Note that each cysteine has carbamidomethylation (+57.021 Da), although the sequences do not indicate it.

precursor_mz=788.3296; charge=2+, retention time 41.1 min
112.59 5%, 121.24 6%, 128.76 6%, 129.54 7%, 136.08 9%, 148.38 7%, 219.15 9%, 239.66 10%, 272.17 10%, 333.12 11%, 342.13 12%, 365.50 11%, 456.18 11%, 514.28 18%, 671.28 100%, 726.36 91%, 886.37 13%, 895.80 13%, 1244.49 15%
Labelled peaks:
| m/z | ion |
|---|---|
| 272.17 | y2 |
| 514.28 | y4 |
| 726.36 | y6 |
| 886.37 | y7 |
| 1244.49 | y10 |
| 671.28 | y11++ |
| 342.13 | int PDE |
| 456.18 | int PDEN |
| 136.08 | Imm-Y |
Ranking: {"YAPDENCPDQNPR": "99%"}
PTMs: only the fixed ones | Chemical formula: C64H94N20O25S | Calculated monoisotopic mass: 1574.6420 Da | Matched intensity: 76% | Backbone bonds with an ion: 6 of 12 | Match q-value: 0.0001 | Source protein: Cell surface hyaluronidase (Cemip2, Q5FWI3) | Species: Mus musculus | Observed mass: 1574.645 Da | Residues whose order the peaks leave open: Y1-A2, D4-N6, P8-D9, Q10-N11, P12-R13

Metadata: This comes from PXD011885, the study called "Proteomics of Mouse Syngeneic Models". Sample: Mus musculus. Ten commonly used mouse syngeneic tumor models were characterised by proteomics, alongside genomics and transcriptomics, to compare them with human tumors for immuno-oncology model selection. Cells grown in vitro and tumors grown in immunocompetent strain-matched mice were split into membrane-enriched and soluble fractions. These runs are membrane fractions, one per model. Sample details: strain: F9; tumor type: teratocarcinoma; extract: membrane-enriched fraction. The peptides come from proteins digested with trypsin. Instrument: Q Exactive, HCD.